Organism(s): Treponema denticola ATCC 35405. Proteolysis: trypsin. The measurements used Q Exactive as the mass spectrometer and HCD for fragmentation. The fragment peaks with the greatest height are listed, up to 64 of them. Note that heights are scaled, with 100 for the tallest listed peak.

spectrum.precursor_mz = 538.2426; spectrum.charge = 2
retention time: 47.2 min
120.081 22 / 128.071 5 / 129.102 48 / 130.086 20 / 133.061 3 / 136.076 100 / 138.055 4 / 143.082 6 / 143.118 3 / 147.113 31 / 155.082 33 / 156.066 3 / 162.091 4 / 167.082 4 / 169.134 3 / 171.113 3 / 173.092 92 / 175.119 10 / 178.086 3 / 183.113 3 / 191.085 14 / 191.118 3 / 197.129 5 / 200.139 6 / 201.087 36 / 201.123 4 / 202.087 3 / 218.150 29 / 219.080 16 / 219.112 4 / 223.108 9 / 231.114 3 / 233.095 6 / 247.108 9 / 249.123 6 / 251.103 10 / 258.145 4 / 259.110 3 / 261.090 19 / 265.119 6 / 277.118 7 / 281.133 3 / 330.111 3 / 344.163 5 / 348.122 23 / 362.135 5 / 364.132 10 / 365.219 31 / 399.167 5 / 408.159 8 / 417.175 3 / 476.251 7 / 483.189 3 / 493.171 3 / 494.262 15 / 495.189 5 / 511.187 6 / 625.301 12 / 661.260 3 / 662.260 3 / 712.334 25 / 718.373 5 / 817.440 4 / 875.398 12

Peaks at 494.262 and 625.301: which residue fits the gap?
The peaks are 131.039 apart, matching methionine (M) with residue mass 131.040.

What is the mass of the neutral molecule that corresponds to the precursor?
Subtract 1.00728 from the m/z and multiply the result by 2: 1074.471 Da.

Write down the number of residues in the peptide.
The peptide has 9 residues.

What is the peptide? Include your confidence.
  AEYSMEFAK 0.99

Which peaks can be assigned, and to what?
{"immonium F": 120.081, "y1-H2O": 129.102, "y1-NH3": 130.086, "immonium Y": 136.076, "y1": 147.113, "a2": 173.092, "int. SM-CO": 191.085, "int. FA-CO": 191.118, "y2-H2O": 200.139, "b2": 201.087, "y2-NH3": 201.123, "y2": 218.150, "int. SM": 219.080, "int. FA": 219.112, "int. YS-CO": 223.108, "int. ME-CO": 233.095, "int. EF-CO": 249.123, "int. YS": 251.103, "int. EF-H2O": 259.110, "int. ME": 261.090, "int. EF": 277.118, "int. SME-H2O": 330.111, "int. SME": 348.122, "y3": 365.219, "int. MEF": 408.159, "y4-H2O": 476.251, "y4": 494.262, "int. SMEF": 495.189, "int. EYSM": 511.187, "y5": 625.301, "y6": 712.334, "y7": 875.398}